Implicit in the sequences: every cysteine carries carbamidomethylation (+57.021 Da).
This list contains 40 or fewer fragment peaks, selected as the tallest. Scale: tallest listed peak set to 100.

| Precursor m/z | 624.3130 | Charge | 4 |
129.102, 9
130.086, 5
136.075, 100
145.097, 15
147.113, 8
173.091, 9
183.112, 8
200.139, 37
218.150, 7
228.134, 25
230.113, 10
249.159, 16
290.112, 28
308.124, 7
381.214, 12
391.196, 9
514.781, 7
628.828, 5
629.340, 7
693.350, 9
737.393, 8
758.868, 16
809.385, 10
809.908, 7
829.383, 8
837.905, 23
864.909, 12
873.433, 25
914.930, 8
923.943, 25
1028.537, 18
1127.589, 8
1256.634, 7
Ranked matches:
1) GSYLNITAGTMEEVYKRAEYAK, probability 99%
Molecular formula: C110H172N28O36S
Matched intensity: 91%
Cleavages seen: 13 of 21
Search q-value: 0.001
From protein: Ribulose bisphosphate carboxylase large chain (rbcL, Q9TK52)
Measured neutral mass: 2493.223 Da
Order not fixed by the main ion series: G1-Y3, L4-I6, E13-V14, Y15-K16, R17-E19
What each peak is:
ion	m/z
y_1 +K	147.113
y_2 +A	218.150
y_3 +Y	381.214
y_6 +RAE	737.393
y_8 +YK	1028.537
y_8^2+	514.781
y_10 +EV	1256.634
y_10^2+	628.828
y_11^2+ +E	693.350
y_12^2+ +M	758.868
y_13^2+ +T	809.385
y_14^2+ +G	837.905
y_15^2+ +A	873.433
y_16^2+ +T	923.943
b_3 +GSY	308.124
y_1-H2O	129.102
y_1-NH3	130.086
y_2-H2O	200.139
y_14-NH3^2+	829.383
y_15-NH3^2+	864.909
y_16-H2O^2+	914.930
b_3-H2O	290.112
int. TA-CO	145.097
int. TA	173.091
int. LN	228.134
int. TAG	230.113
int. YLN	391.196
Y immonium	136.075

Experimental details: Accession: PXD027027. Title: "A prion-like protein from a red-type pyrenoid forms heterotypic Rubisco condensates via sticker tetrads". The sample is from Phaeodactylum tricornutum CCAP 1055/1. The sample: strain: CCAP 1055/1; material: cells, soluble lysate fraction; extract: anti-Rubisco co-immunoprecipitation; treatment: DSP crosslinking. The digesting enzyme was trypsin. MS instrument: Q Exactive | fragmentation: HCD.